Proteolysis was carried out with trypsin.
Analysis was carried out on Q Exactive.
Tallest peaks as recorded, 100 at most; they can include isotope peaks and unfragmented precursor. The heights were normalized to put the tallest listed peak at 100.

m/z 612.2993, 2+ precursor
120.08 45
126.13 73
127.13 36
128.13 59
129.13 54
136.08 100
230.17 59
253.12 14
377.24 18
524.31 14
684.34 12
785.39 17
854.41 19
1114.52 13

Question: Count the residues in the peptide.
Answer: 8 residues.

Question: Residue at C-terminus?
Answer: A = alanine.

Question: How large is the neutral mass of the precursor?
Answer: The value is 1222.584 Da, the product of (m/z − 1.00728) and 2.

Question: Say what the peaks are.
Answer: 136.08 -> Imm-Y, 126.13 -> tag reporter, 230.17 -> whole tag, 128.13 -> tag reporter, 129.13 -> tag reporter, 120.08 -> Imm-F, 127.13 -> tag reporter, 854.41 -> b5-H2O, 377.24 -> b1, 785.39 -> b4, 253.12 -> y2, 524.31 -> b2, 684.34 -> b3

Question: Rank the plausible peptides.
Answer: [TMT6plex]-FFC[Carbamidomethyl]TSVYA, probability 0.99

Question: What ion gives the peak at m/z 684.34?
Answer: The peak at m/z 684.34 is b3: the first 3 residues (FFC), charge 1+.

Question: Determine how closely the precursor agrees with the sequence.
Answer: Calculated m/z 612.3020 implies an error of -4.5 ppm.

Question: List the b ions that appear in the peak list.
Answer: b1, b2, b3 and b4.